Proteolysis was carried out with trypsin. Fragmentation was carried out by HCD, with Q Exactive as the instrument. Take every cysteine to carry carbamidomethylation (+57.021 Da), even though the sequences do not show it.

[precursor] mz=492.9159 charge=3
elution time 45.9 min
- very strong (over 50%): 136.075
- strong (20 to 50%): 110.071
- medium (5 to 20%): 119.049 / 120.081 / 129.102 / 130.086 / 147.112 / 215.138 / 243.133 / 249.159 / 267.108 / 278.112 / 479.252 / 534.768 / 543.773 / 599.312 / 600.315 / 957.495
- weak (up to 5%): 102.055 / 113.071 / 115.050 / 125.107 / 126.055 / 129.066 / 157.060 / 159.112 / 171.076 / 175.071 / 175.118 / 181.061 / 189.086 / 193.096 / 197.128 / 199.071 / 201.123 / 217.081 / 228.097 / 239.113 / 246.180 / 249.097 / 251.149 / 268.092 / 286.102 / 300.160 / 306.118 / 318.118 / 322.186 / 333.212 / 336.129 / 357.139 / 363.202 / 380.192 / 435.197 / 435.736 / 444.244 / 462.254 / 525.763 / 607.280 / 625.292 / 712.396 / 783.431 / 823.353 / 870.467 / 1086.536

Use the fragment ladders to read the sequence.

Precursor m/z 492.9159, charge 3+, neutral mass 1475.726 Da.

Reading from the C-terminal end, the y series starts at water plus a proton (19.018):
y1 147.112: +128.094 = K
y2 246.180: +99.068 = V
y3 333.212: +87.032 = S
y4 462.254: +129.042 = E
y5 599.312: +137.058 = H
y6 712.396: +113.084 = L/I
y7 783.431: +71.035 = A
y8 870.467: +87.036 = S
y9 957.495: +87.028 = S
y10 1086.536: +129.041 = E
From: last y ion; to: whole peptide (MH+); difference: 390.20 = a gap of unknown composition

Series: b; read from: N-terminus; start: a proton (1.007):
b 115.050: +114.043 = a gap consistent with N, or G + G
b 278.112: +163.062 = Y

Across the two ladders, b 278.112 to the complement of y 1086.536: 113.09 = L/I

Together the steps give (114.043 Da)YLESSALHESVK, with each open stretch written as its mass. L is written for L/I.

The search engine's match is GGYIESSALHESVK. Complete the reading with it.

- GG: calculated 114.043, observed 114.043
Its calculated mass is 1475.726 Da, and the precursor gives 1475.726.

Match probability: 99%
Matched peaks: 102.06 Imm-E, 110.07 Imm-H, 115.05 b2, 129.10 y1-18, 130.09 y1-17, 136.08 Imm-Y, 147.11 y1, 157.06 int. SS-18, 175.07 int. SS, 189.09 int. ES-28, 199.07 int. ES-18, 215.14 int. IE-28, 217.08 int. ES, 239.11 int. HE-28, 243.13 int. IE, 246.18 y2, 249.10 int. HE-18, 251.15 int. LH, 267.11 int. HE, 278.11 b3, 300.16 y5(2+), 322.19 int. ALH, 333.21 y3, 380.19 int. LHE, 435.74 y8(2+), 444.24 y4-18, 462.25 y4, 479.25 y9(2+), 534.77 y10-18(2+), 543.77 y10(2+), 599.31 y5, 600.32 y11(2+), 712.40 y6, 783.43 y7, 870.47 y8, 957.50 y9, 1086.54 y10